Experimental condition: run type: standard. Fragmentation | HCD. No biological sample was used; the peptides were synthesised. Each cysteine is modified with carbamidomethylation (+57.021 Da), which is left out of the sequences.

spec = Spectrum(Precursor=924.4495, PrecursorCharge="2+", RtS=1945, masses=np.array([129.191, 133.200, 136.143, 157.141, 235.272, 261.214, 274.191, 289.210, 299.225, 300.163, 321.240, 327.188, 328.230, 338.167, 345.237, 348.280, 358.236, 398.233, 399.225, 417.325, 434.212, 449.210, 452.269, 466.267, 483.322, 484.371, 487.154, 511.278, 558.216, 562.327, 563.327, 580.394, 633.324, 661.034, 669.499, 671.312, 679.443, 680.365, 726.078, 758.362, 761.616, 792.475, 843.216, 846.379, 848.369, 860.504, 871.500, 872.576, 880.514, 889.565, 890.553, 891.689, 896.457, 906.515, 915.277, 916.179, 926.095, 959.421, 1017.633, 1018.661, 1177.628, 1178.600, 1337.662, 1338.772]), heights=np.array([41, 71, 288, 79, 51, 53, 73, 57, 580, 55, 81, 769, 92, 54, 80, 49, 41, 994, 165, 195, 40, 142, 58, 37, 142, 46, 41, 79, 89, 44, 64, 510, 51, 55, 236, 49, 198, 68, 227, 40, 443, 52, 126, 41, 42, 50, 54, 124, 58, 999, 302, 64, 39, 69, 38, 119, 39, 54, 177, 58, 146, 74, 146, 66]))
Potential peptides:
1. YYAICCQPLVYRNK: low, 60%
Measured neutral mass: 1846.884 Da
Matched peaks: 792.475 (y(6)) | 1177.628 (y(9)) | 1337.662 (y(10))